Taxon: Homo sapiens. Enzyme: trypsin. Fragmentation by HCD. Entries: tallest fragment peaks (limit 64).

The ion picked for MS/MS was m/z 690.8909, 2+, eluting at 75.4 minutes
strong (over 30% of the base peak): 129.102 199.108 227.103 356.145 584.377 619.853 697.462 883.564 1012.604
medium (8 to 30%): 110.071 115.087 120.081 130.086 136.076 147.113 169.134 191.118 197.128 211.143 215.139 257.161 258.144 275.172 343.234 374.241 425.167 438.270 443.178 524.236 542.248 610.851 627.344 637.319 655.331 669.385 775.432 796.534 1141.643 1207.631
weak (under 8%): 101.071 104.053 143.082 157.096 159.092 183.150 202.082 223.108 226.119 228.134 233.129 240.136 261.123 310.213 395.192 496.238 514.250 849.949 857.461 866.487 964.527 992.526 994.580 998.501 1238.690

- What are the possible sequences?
  [Carbamyl]-VPEESVLPLVQK
Posterior probability: 99%

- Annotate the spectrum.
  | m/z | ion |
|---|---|
| 584.377 | y5 |
| 619.853 | y11++ |
| 1012.604 | y9 |
| 227.103 | int. PE |
| 697.462 | y6 |
| 356.145 | int. PEE |
| 883.564 | y8 |
| 199.108 | int. PE-CO |
| 129.102 | y1-H2O |
| 1141.643 | y10 |
| 655.331 | int. PEESVL |
| 275.172 | y2 |
| 147.113 | y1 |
| 796.534 | y7 |
| 258.144 | y2-NH3 |
| 542.248 | int. PEESV |
| 443.178 | int. PEES |
| 374.241 | y3 |
| 130.086 | y1-NH3 |
| 257.161 | y2-H2O |
| 115.087 | a1 |
| 438.270 | int. PLVQ |
| 211.143 | int. LP |
| 610.851 | y11-H2O++ |
| 101.071 | imm Q |
| 310.213 | int. VLP |
| 1238.690 | y11 |
| 183.150 | int. LP-CO |
| 228.134 | int. VQ |
| 143.082 | b1 |
| 240.136 | b2 |

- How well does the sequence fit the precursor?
  By calculation the m/z is 690.8903, which means an error of +0.9 ppm.

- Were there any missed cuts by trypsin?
  The peptide contains none.

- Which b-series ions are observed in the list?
  b1 and b2.